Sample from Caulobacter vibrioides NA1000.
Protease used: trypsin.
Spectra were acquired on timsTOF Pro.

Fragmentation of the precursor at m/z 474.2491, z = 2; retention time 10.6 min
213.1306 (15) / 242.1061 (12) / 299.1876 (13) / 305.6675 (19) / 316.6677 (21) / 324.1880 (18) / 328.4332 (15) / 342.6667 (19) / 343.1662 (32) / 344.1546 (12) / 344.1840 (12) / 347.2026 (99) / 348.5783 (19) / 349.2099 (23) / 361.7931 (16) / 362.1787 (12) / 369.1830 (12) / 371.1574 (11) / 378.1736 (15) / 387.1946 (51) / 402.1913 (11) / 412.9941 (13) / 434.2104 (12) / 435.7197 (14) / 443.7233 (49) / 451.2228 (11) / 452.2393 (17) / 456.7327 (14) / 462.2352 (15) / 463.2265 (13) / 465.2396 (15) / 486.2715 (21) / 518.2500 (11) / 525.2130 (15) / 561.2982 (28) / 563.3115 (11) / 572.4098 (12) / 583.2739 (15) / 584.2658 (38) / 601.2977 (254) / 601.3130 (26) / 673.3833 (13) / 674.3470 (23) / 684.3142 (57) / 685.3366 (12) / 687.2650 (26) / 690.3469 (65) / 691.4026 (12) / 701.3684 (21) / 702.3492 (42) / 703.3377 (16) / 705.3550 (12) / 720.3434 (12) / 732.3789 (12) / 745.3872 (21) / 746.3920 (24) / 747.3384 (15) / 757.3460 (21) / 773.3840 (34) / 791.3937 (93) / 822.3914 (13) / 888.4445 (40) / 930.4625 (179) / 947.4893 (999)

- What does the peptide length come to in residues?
  A total of 8 residues.

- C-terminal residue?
  Arginine, i.e. R.

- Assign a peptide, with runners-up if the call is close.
  RTEVN[Deamidated]TAR
How sure: 0.99

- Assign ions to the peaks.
  342.67 → b6-18^2
343.17 → b6-17^2
347.20 → y3
369.18 → b3-18
387.19 → b3
462.24 → y4
465.24 → precursor-18^2
486.27 → b4
561.30 → y5
584.27 → b5-17
601.30 → b5
674.35 → a6
690.35 → y6
702.35 → b6
745.39 → a7
773.38 → b7
791.39 → y7

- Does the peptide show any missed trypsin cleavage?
  The count is 1, after R1.